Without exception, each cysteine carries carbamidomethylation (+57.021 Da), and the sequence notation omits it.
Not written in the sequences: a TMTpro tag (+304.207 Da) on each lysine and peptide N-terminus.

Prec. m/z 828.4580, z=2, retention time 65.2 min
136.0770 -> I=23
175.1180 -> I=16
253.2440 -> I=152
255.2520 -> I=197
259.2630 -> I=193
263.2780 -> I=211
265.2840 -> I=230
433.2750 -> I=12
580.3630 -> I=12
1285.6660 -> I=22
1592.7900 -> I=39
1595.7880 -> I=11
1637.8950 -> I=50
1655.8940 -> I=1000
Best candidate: QLEATNDEK
How sure: 0.90
Precursor mass error: -0.5 ppm | Bond coverage: 2 of 8 | Source protein: GRIP and coiled-coil domain-containing protein 2 (Gcc2, A0A8C2MZJ5) | Species: Cricetulus griseus | Measured neutral mass: 1654.901 Da | Stretches of unproven order: L2-D7, E8-K9
Labelled peaks:
136.0770 -> I=23 ?
175.1180 -> I=16 ?
253.2440 -> I=152 ?
255.2520 -> I=197 ?
259.2630 -> I=193 ?
263.2780 -> I=211 ?
265.2840 -> I=230 ?
433.2750 -> I=12 b1
580.3630 -> I=12 y2
1285.6660 -> I=22 ?
1592.7900 -> I=39 ?
1595.7880 -> I=11 ?
1637.8950 -> I=50 ?
1655.8940 -> I=1000 ?

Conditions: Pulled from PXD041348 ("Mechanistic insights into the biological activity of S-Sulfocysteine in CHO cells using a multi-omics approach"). Biological source: Cricetulus griseus. Sample details: run type: fraction series; strain: CHO-K1 GS; material: cells; extract: tryptic peptides, high pH reversed-phase fraction; fraction: fraction 1. Cleaved with trypsin. Instrument: timsTOF Pro.